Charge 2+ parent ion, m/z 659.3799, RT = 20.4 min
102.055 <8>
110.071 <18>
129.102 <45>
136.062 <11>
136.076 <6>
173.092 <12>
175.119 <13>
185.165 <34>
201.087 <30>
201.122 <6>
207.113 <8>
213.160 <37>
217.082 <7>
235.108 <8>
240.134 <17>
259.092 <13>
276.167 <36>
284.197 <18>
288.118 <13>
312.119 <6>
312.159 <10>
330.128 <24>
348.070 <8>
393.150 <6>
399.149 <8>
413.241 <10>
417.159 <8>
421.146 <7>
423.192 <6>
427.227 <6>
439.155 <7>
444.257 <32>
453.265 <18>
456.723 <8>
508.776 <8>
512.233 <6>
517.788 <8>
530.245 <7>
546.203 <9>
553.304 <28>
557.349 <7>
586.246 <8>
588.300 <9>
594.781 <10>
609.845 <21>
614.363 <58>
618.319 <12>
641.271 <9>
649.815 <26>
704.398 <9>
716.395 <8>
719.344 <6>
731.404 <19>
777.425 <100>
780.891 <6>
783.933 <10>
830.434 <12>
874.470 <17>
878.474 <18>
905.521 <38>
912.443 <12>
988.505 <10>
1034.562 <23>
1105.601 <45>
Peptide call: VLAEKYGLPTAR
ID confidence: high
Other contenders: none close
Modified residues: none; Formula: C60H100N16O17; Theoretical neutral mass: 1316.7452 Da; Mass error: +0.0 ppm; Bonds covered: 8 of 11; Species: Akkermansia muciniphila; Observed mass: 1316.745 Da; Order not fixed by the main ion series: G7-L8, P9-A11
Peak annotations:
m/z 102.055: Imm-E
m/z 136.076: Imm-Y
m/z 173.092: TA internal
m/z 175.119: y1
m/z 185.165: a2
m/z 201.087: AE internal
m/z 213.160: b2
m/z 284.197: b3
m/z 413.241: b4
m/z 427.227: y4-17
m/z 444.257: y4
m/z 453.265: y8^2+
m/z 508.776: y9-18^2+
m/z 517.788: y9^2+
m/z 553.304: y10^2+
m/z 609.845: y11^2+
m/z 614.363: y6
m/z 704.398: b6
m/z 777.425: y7
m/z 905.521: y8
m/z 1034.562: y9
m/z 1105.601: y10

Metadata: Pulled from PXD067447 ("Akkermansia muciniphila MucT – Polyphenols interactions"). The sample was prepared from Akkermansia muciniphila ATCC BAA-835. The sample: strain: MucT (ATCC BAA-835); material: cells; medium: basal medium; treatment: vehicle control; time: 21 h. Proteolysis: trypsin. Instrument: Orbitrap Exploris 480, HCD.